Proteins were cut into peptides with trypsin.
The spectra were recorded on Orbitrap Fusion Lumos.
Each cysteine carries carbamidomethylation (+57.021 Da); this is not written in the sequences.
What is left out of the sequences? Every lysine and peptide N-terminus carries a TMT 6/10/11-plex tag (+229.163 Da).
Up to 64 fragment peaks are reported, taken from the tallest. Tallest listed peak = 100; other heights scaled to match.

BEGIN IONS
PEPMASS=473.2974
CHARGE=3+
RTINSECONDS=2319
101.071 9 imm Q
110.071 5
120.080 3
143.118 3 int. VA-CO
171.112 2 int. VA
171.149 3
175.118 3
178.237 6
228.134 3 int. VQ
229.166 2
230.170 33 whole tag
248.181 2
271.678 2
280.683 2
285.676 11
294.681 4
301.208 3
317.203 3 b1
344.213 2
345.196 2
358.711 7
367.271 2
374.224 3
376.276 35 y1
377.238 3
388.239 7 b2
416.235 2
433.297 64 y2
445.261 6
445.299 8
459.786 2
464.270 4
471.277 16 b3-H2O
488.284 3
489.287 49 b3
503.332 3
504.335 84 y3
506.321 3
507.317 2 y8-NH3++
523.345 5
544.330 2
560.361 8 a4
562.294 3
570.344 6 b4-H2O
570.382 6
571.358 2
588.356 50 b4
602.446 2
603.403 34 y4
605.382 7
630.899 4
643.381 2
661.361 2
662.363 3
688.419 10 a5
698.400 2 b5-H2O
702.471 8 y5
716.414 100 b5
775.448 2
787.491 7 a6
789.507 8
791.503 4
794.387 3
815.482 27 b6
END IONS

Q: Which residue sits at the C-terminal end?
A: K = lysine.

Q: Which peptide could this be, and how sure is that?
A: SATVQVVAGK (99%)

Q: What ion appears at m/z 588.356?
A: The peak at m/z 588.356 is assigned to b4, which represents the first 4 residues (SATV), charge 1+.